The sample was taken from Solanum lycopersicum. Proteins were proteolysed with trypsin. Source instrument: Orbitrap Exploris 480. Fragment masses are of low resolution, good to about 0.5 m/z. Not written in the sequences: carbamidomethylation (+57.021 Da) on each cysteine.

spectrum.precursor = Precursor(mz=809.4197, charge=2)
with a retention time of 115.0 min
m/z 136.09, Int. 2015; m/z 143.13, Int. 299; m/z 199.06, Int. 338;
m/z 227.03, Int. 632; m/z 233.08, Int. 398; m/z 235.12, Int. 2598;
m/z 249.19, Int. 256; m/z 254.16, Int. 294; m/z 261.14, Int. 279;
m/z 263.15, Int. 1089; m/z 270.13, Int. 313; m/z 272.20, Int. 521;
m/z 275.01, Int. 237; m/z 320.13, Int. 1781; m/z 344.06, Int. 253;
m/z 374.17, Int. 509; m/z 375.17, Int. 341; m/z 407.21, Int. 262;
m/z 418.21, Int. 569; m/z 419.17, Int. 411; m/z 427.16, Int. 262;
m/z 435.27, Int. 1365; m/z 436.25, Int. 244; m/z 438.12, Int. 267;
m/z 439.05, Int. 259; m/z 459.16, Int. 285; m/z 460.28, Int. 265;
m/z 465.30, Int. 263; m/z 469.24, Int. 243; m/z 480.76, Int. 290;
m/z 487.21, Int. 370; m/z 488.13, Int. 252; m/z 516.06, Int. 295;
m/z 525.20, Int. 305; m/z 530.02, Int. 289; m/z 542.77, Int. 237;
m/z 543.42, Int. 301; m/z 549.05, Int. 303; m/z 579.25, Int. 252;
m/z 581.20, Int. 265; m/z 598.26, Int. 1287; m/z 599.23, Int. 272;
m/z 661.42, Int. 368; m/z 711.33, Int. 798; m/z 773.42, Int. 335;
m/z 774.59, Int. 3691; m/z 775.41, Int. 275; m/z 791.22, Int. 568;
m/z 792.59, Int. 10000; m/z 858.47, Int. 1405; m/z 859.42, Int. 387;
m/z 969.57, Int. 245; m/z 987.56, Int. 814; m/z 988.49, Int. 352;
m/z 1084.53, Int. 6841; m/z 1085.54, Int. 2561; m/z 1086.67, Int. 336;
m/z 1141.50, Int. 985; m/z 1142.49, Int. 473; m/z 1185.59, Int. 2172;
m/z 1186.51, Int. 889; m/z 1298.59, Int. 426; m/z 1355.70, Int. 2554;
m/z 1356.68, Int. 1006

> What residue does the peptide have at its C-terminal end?
Arginine, symbol R.

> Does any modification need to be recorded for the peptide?
No reportable modification.

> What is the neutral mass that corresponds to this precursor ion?
(m/z − 1.00728) × 2 = 1616.825 Da.

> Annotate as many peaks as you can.
235.12 → a2
263.15 → b2
320.13 → b3
418.21 → y3-NH3
435.27 → y3
436.25 → y3 iso1
542.77 → y8^2+
581.20 → y4-NH3
598.26 → y4
599.23 → y4 iso1
711.33 → y5
858.47 → y6
859.42 → y6 iso1
969.57 → y7-H2O
987.56 → y7
988.49 → y7 iso1
1084.53 → y8
1085.54 → y8 iso1
1185.59 → y9
1186.51 → y9 iso1
1298.59 → y10
1355.70 → y11
1356.68 → y11 iso1

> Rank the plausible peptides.
YVGLTPEFIYPYR
Probability: 0.98

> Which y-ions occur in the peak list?
y3, y4, y5, y6, y7, y8, y9, y10 and y11.

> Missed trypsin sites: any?
No missed sites.

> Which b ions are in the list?
b2 and b3.

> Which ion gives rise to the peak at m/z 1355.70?
What appears at m/z 1355.70 is y11, namely the last 11 residues (GLTPEFIYPYR), charge 1+.